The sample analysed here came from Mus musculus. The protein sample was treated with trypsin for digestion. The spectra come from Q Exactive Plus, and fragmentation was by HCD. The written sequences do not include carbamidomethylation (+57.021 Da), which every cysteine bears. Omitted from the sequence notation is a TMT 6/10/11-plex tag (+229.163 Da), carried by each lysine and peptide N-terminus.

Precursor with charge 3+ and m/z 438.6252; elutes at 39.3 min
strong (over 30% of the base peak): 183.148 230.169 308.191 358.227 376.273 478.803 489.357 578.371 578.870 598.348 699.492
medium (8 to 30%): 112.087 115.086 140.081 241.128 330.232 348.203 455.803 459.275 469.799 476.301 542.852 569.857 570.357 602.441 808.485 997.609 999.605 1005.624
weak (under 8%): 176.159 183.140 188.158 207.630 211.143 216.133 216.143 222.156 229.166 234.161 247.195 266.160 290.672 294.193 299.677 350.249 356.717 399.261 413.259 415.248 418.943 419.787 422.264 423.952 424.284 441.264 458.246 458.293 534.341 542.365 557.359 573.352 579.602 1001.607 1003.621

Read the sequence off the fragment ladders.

The uncharged mass of the precursor at m/z 438.6252 (3+) is 1312.854 Da.

Here is the y series, read from the C-terminus and starting from water plus a proton (19.018):
y1 376.273: +357.255 = K(+229.16)
y2 489.357: +113.084 = L/I
y3 602.441: +113.084 = L/I
y4 699.492: +97.051 = P
Gap between the last y ion and the whole peptide (MH+): 614.37 = a gap that this step does not resolve

The b ions, taken from the N-terminus, build up from a proton (1.007):
b1 358.227: +357.220 = Q with the terminal +229.16
b2 459.275: +101.048 = T

The complement of y 699.492 lies 156.10 from b 459.275: R

The peptide matched here is QTRPILK; its mass is calculated as 1312.860 Da. The masses do not tell L from I, so that choice is not read from the ladders.

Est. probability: 0.99
What each peak is: {"imm. R-NH3": 112.09, "intact tag": 230.17, "b3-NH3²⁺": 299.68, "b3²⁺": 308.19, "a1": 330.23, "b4-NH3²⁺": 348.20, "y4²⁺": 350.25, "b4²⁺": 356.72, "b1": 358.23, "y1": 376.27, "b5²⁺": 413.26, "y5-NH3²⁺": 419.79, "b2-H2O": 441.26, "b2": 459.28, "b6²⁺": 469.80, "y2": 489.36, "b3-NH3": 598.35, "y3": 602.44, "y4": 699.49, "b5-NH3": 808.49}